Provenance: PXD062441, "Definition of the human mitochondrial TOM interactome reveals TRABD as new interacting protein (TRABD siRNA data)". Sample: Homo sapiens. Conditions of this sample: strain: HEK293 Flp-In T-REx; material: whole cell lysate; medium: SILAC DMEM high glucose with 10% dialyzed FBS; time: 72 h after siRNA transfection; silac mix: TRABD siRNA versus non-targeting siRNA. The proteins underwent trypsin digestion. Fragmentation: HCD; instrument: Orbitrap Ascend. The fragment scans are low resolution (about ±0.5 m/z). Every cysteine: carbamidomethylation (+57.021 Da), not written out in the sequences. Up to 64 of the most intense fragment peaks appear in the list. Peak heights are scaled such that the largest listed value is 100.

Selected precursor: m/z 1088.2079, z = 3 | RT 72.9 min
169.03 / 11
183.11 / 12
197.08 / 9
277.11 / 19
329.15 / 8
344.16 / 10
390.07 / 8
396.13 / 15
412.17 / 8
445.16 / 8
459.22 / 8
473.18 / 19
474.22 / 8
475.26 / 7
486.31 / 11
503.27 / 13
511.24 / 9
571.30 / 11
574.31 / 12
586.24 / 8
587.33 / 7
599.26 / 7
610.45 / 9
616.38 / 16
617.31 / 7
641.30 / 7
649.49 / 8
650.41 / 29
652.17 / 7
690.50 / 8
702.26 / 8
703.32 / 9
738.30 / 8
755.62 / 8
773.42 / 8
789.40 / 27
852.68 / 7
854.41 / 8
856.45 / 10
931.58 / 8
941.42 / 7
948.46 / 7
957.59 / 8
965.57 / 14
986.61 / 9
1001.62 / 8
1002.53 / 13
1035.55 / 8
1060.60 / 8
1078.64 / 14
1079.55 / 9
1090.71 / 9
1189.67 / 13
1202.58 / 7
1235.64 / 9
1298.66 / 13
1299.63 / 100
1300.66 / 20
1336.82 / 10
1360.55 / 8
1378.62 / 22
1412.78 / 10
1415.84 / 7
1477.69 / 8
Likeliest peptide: FGGQLLSFDIGDQPVFEIPLSNVSQCTTGK[Label:13C(6)15N(2)]
Conf.: high, 99%
Mods: a heavy SILAC label on K30
Chemical formula: C139[13C]6H224N34[15N]2O47S
Theoretical neutral mass: 3261.6107 Da
From protein: FACT complex subunit SSRP1 (SSRP1, Q08945)
Protein positions: 114-143
Taxon: Homo sapiens
Observed mass: 3261.602 Da
Residues the ladder does not order: F1-Q4, F8-D9, I10-Q13, P14-E17, L20-S21, N22-V23, C26-K30
Fragment annotation: 390.07 b4+, 486.31 b5-NH3+, 503.27 b5+, 574.31 y5+, 599.26 b6-NH3+, 616.38 b6+, 617.31 b6+ iso1, 650.41 y12++, 702.26 y6+, 703.32 b7+, 789.40 y7+, 852.68 b16-H2O++, 948.46 b9-NH3+, 965.57 b9+, 1002.53 y9+, 1060.60 b10-H2O+, 1078.64 b10+ or b20-H2O++, 1202.58 y11+, 1299.63 y12+, 1300.66 y12+ iso1, 1378.62 b13+, 1412.78 y13+